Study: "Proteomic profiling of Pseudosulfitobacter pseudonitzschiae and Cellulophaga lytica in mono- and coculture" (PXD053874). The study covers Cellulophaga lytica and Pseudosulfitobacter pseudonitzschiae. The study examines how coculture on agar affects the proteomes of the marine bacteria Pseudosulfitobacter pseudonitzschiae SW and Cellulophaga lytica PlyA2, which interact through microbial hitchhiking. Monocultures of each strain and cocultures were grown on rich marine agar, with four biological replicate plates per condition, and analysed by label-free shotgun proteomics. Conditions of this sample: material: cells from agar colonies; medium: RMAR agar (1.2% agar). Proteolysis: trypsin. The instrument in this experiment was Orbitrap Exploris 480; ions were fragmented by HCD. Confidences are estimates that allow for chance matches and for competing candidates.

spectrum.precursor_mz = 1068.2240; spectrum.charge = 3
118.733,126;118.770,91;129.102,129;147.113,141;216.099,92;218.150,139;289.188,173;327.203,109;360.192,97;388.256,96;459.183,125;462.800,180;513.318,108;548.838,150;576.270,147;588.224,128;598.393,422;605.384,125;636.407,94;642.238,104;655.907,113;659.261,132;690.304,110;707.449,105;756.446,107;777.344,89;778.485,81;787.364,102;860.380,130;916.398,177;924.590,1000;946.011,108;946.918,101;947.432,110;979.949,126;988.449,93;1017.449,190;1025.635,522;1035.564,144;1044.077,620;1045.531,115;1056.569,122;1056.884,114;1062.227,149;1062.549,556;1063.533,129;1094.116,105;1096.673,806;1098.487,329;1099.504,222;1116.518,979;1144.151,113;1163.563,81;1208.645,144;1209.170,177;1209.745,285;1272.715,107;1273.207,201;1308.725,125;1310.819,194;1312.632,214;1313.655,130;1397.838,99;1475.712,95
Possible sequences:
#1 TNNEEAKETVPVYTDNSTIATPTKPIVAAK [0.99]
Modifications: none
Elemental formula: C139H228N36O50
Calculated mass: 3201.6405 Da
Precursor mass error: +3.0 ppm
Bonds covered: 22 of 29
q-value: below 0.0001
Precursor neutral mass: 3201.650 Da
Residues whose order the peaks leave open: T1-N2, N3-E4, P11-V12, T14-D15, P22-K24, P25-I26
Labelled peaks:
147.113 y1
218.150 y2
289.188 y3
388.256 y4
598.393 y6
924.590 y9
462.800 y9^2+
1025.635 y10
513.318 y10^2+
1096.673 y11
548.838 y11^2+
1209.745 y12
605.384 y12^2+
1310.819 y13
655.907 y13^2+
1397.838 y14
756.446 y15^2+
946.011 y18^2+
1044.077 y20^2+
1144.151 y22^2+
1208.645 y23^2+
1272.715 y24^2+
216.099 b2
459.183 b4
588.224 b5
659.261 b6
787.364 b7
916.398 b8
1017.449 b9
1116.518 b10
1312.632 b12
1475.712 b13
946.918 b17^2+
129.102 y1-18
1035.564 y20-17^2+
642.238 b6-17
1098.487 b10-18
1099.504 b10-17
988.449 b18-18^2+
1062.227 p-18^3+
1062.549 p-17^3+
327.203 internal-PTK
360.192 internal-PVY
576.270 internal-PVYTD
636.407 internal-PTKPIV
1273.207 y24^2+ isotope